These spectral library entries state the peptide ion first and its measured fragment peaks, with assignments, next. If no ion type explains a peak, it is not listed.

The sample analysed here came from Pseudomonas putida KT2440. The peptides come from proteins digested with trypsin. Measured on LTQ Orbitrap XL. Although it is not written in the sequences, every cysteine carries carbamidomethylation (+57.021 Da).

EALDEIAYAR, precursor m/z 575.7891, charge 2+
84.045	3	immonium E-H2O
86.097	100	immonium L/I
102.055	7	a1
136.075	12	immonium Y
173.092	27	a2
175.118	19	y1
183.075	7	b2-H2O
201.087	32	b2
229.116	7	internal LD
245.076	19	internal DE
246.155	11	y2
296.161	3	b3-H2O
358.161	7	internal LDE
409.219	14	y3
411.185	7	b4-H2O
480.256	61	y4
593.337	33	y5
722.381	28	y6
837.406	48	y7
950.497	14	y8
How sure: 99%

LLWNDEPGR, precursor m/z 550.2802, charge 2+
86.097	100	immonium L/I
159.091	25	immonium W
175.119	8	y1
199.180	24	a2
227.175	2	b2
329.192	14	y3
428.684	4	y7-NH3++
458.233	4	y4
573.259	4	y5
687.303	14	y6
873.382	23	y7
How sure: 99%